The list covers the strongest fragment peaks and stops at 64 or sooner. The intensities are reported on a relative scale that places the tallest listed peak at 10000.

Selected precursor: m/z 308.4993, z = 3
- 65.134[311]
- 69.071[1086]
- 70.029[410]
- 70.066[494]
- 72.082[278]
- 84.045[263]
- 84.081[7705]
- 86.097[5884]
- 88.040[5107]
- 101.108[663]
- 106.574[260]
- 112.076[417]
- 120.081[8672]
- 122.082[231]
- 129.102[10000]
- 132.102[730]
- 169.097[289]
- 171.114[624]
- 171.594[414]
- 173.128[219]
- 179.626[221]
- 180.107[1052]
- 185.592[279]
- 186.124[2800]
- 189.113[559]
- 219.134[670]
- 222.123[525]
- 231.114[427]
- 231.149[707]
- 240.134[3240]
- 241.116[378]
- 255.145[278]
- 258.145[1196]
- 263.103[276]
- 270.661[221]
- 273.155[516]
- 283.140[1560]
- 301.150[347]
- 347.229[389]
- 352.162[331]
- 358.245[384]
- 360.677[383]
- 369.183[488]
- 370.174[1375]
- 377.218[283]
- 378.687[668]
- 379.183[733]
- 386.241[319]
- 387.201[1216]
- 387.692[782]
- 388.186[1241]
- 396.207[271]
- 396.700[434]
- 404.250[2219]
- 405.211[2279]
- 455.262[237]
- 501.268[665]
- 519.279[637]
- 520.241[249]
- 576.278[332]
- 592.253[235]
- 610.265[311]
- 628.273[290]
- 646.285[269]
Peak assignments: imm(E-H2O) at 84.045, imm(K-NH3) at 84.081, imm(L/I) at 86.097, imm(D) at 88.040, a1+ at 101.108, imm(F) at 120.081, y1+ at 132.102, internal-GK at 186.124, y2+ at 219.134, b2-H2O+ at 240.134, b2-NH3+ at 241.116, internal-GKS-H2O at 255.145, b2+ at 258.145, internal-FD at 263.103, internal-GKS at 273.155, internal-DGK at 301.150, y3+ at 347.229, a3+ at 377.218, y4-H2O+ at 386.241, b3-H2O+ at 387.201, b7-H2O++ at 387.692, b3-NH3+ at 388.186, b7++ at 396.700, y4+ at 404.250, b3+ at 405.211, y5-H2O+ at 501.268, y5+ at 519.279, b4+ at 520.241
Proposed sequence: KEFDGKSL (confidence 99%)
Formula: C41H66N10O14
Monoisotopic mass: 922.4760 Da
Bonds covered: 6 of 7
Precursor neutral mass: 922.476 Da
Residues whose order the peaks leave open: K1-E2

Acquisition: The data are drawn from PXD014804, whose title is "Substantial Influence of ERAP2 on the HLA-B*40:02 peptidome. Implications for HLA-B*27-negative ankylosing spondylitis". Species: Homo sapiens. The sample: strain: HMy2.C1R transfected with HLA-B*40:02; material: B lymphoblastoid cells; extract: HLA class I-bound peptides (W6/32 immunoaffinity, acid elution). The samples were not digested with a protease. Note that the data were acquired on Q Exactive with HCD fragmentation.